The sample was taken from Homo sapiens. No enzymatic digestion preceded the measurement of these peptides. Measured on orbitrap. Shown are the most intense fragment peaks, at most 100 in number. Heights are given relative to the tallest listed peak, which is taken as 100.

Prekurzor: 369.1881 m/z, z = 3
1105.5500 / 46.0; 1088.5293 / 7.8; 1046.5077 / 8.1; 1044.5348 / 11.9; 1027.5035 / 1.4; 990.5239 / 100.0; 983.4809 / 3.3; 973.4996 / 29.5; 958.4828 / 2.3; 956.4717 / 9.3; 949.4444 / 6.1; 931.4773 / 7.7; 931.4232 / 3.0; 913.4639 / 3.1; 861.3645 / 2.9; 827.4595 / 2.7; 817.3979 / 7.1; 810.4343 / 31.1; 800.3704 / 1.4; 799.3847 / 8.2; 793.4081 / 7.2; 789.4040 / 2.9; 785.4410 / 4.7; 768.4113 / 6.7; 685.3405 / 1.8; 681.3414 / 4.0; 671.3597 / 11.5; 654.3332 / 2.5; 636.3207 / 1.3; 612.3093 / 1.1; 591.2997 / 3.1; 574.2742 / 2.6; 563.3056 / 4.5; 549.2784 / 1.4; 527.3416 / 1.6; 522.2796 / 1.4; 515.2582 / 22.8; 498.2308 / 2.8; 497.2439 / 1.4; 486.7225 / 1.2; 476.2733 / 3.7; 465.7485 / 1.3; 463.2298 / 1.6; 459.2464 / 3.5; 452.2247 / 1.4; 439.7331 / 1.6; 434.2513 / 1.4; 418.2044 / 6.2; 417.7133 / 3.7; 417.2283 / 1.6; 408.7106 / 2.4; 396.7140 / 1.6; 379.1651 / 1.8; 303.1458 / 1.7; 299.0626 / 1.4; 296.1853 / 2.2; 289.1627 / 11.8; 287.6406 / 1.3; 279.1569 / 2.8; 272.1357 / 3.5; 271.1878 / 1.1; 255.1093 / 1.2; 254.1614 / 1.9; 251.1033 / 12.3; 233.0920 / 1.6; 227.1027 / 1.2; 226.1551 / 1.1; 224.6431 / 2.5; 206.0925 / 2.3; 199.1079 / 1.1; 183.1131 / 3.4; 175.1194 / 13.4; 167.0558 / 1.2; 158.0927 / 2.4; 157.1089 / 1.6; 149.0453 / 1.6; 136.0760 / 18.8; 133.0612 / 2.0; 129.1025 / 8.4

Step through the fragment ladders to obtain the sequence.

A precursor at m/z 369.1881 with charge 3+ means a neutral mass of 1104.542 Da.

The y-ion series, read from the C-terminus, with a start of 19.018 (water plus a proton):
y1 175.1194: +156.1016 = R
y2 289.1627: +114.0433 = N
y3 418.2044: +129.0417 = E
y4 515.2582: +97.0538 = P
y5 671.3597: +156.1015 = R
y6 827.4595: +156.0998 = R
y7 990.5239: +163.0644 = Y
Between the last y ion and the whole peptide (MH+): 115.03 = D

b ladder from the N-terminus, baseline proton = 1.007:
b? 591.2997: +590.2924 = an unresolved gap
b? 817.3979: +226.0982 = perhaps E + P (order unknown)
Delta mass, final b ion to full peptide (MH+ minus water): 270.14 = perhaps N + R (order unknown)

The match is DYRRPENR (calculated mass 1104.542 Da).

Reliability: 0.99
Labelled peaks:
* 136.0760 = Y immonium
* 157.1089 = y1-H2O
* 158.0927 = y1-NH3
* 175.1194 = y1
* 199.1079 = int. PE-CO
* 227.1027 = int. PE
* 251.1033 = a2
* 254.1614 = int. RP
* 272.1357 = y2-NH3
* 287.6406 = b4-NH3++
* 289.1627 = y2
* 418.2044 = y3
* 476.2733 = int. YRR
* 497.2439 = y4-H2O
* 498.2308 = y4-NH3
* 515.2582 = y4
* 563.3056 = a4
* 574.2742 = b4-NH3
* 591.2997 = b4
* 654.3332 = y5-NH3
* 671.3597 = y5
* 789.4040 = a6
* 799.3847 = b6-H2O
* 800.3704 = b6-NH3
* 810.4343 = y6-NH3
* 817.3979 = b6
* 827.4595 = y6
* 973.4996 = y7-NH3
* 990.5239 = y7
* 1105.5500 = parent